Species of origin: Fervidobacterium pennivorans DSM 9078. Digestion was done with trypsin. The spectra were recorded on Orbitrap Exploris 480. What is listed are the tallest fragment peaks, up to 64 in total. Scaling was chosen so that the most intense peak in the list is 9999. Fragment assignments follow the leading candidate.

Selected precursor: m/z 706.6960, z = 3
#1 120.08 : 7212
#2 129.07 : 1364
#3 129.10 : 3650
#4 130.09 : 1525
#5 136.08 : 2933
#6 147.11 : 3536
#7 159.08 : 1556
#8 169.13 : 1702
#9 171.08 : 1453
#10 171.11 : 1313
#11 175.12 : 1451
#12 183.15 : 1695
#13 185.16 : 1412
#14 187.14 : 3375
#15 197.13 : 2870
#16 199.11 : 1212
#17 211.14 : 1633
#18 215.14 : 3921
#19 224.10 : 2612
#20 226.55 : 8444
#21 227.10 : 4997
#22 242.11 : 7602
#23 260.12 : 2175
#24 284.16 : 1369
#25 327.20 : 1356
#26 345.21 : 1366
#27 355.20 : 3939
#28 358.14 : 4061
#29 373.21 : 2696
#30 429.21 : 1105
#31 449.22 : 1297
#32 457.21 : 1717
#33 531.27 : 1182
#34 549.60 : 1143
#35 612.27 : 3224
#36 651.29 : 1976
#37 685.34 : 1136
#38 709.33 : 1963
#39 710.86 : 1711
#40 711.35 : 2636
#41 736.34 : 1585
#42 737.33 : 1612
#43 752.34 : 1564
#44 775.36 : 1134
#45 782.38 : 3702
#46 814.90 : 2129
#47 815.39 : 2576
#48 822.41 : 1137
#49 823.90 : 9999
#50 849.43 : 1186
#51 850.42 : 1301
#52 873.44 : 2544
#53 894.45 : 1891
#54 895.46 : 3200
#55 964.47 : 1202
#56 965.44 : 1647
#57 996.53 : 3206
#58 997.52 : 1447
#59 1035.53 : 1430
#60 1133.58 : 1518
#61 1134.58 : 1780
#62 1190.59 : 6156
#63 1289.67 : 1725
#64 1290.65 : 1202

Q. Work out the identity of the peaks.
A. 147.11 y1 +K | 449.22 y4 +NGM | 612.27 y5 +Y | 711.35 y6 +V | 782.38 y7 +A | 895.46 y8 +I | 996.53 y9 +T | 1133.58 y10 +H | 1190.59 y11 +G | 1289.67 y12 +V | 710.86 y13++ +M | 823.90 y15++ +PE | 873.44 y16++ +V | 159.08 b2 +AS | 260.12 b3 +T | 373.21 b4 +I | 129.10 y1-H2O | 130.09 y1-NH3 | 814.90 y15-H2O++ | 815.39 y15-NH3++ | 242.11 b3-H2O | 355.20 b4-H2O | 345.21 a4 | 169.13 int. VP-CO | 171.11 int. AV | 187.14 int. TI-CO | 197.13 int. VP | 199.11 int. PE-CO | 215.14 int. TI | 227.10 int. PE | 358.14 int. PEM | 457.21 int. VPEM | 651.29 int. PEMVGH | 136.08 imm(Y) | 1134.58 y10 M+1

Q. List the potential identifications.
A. ASTIVPEMVGHTIAVYNGMK
Chance of being right: 0.99

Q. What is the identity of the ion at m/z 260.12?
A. m/z 260.12 is labelled b3, which refers to the first 3 residues (AST), charge 1+.

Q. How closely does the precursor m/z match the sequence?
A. The expected m/z is 706.6956, making the error +0.6 ppm.

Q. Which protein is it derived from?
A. Small ribosomal subunit protein uS19 (rpsS, H9UD93), residues 37 to 56.